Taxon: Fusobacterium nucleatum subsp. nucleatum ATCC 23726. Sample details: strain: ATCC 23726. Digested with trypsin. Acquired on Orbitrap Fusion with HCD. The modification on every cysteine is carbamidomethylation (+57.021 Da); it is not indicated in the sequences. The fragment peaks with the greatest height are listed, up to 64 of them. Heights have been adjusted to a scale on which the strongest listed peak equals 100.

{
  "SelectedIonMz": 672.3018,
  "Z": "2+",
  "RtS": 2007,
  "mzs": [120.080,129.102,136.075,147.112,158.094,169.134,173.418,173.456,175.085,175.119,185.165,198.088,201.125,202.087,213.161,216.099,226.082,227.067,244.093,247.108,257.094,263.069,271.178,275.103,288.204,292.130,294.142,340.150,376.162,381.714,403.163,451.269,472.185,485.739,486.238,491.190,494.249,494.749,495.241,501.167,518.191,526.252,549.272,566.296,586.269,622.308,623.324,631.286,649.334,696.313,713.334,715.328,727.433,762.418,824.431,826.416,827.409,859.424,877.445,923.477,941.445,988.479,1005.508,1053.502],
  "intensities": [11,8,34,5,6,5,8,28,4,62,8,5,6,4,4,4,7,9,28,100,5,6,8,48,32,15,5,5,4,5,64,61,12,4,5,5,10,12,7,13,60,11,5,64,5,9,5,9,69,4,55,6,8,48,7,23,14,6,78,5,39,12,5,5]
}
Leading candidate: (-17.03)-QYQDLM(+15.99)DYIR 99%
PTMs: cyclisation to pyroglutamate on the N-terminus and oxidation on M6; Elemental formula: C59H86N14O20S; Monoisotopic mass: 1342.5864 Da; Bond coverage: 8 of 9; Protein's organism: Fusobacterium nucleatum; Precursor neutral mass: 1342.589 Da; Residues the ladder does not order: Q1-Y2
Interpreted peaks: 136.075: Y immonium, 158.094: y1-NH3, 175.119: y1, 216.099: internal-QD-CO, 244.093: internal-QD, 247.108: a2, 257.094: b2-H2O, 263.069: internal-M(+15.99)D, 271.178: y2-NH3, 275.103: b2, 288.204: y2, 292.130: internal-YQ, 403.163: b3, 451.269: y3, 501.167: b4-NH3, 518.191: b4, 526.252: y8-H2O++, 549.272: y4-NH3, 566.296: y4, 649.334: y5-CH4SO, 713.334: y5, 762.418: y6-CH4SO, 826.416: y6, 877.445: y7-CH4SO, 941.445: y7, 1005.508: y8-CH4SO